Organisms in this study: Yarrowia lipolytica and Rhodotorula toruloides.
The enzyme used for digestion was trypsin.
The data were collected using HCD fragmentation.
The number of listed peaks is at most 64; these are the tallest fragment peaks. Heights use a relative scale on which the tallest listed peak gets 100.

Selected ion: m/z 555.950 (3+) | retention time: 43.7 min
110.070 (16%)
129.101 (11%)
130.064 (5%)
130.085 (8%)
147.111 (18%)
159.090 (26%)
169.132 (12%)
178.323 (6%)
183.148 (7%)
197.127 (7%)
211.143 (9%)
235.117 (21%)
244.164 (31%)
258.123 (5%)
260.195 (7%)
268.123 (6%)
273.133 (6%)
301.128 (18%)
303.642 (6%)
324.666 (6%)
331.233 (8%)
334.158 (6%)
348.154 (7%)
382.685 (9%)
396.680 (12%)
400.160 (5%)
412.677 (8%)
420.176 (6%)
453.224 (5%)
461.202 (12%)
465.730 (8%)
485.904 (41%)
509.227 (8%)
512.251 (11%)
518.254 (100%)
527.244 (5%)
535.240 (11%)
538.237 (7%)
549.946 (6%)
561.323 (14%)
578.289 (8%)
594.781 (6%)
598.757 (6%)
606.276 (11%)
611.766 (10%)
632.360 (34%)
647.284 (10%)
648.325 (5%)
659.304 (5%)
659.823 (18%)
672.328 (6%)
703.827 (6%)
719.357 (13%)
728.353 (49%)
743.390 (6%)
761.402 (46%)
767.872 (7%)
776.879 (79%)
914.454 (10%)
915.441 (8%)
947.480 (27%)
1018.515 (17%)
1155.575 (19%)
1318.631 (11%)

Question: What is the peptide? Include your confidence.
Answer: IPHYHAWEATEALK [very high, 99%]

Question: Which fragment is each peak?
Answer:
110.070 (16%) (imm H)
129.101 (11%) (y1-18)
130.064 (5%) (?)
130.085 (8%) (y1-17)
147.111 (18%) (y1)
159.090 (26%) (imm W)
169.132 (12%) (?)
178.323 (6%) (?)
183.148 (7%) (a2)
197.127 (7%) (?)
211.143 (9%) (b2)
235.117 (21%) (internal PH)
244.164 (31%) (?)
258.123 (5%) (internal AW)
260.195 (7%) (y2)
268.123 (6%) (?)
273.133 (6%) (internal HY-28)
301.128 (18%) (internal HY)
303.642 (6%) (?)
324.666 (6%) (b5^2)
331.233 (8%) (y3)
334.158 (6%) (?)
348.154 (7%) (?)
382.685 (9%) (?)
396.680 (12%) (?)
400.160 (5%) (?)
412.677 (8%) (?)
420.176 (6%) (?)
453.224 (5%) (b7^2)
461.202 (12%) (?)
465.730 (8%) (y8-17^2)
485.904 (41%) (y12^3)
509.227 (8%) (internal HYHA)
512.251 (11%) (?)
518.254 (100%) (y13^3)
527.244 (5%) (?)
535.240 (11%) (internal PHYH)
538.237 (7%) (?)
549.946 (6%) (parent-18^3)
561.323 (14%) (y5)
578.289 (8%) (y10^2)
594.781 (6%) (b10-18^2)
598.757 (6%) (?)
606.276 (11%) (internal PHYHA)
611.766 (10%) (?)
632.360 (34%) (y6)
647.284 (10%) (?)
648.325 (5%) (b5)
659.304 (5%) (b11-18^2)
659.823 (18%) (y11^2)
672.328 (6%) (?)
703.827 (6%) (b12^2)
719.357 (13%) (b6)
728.353 (49%) (y12^2)
743.390 (6%) (y7-18)
761.402 (46%) (y7)
767.872 (7%) (y13-18^2)
776.879 (79%) (y13^2)
914.454 (10%) (?)
915.441 (8%) (?)
947.480 (27%) (y8)
1018.515 (17%) (y9)
1155.575 (19%) (y10)
1318.631 (11%) (y11)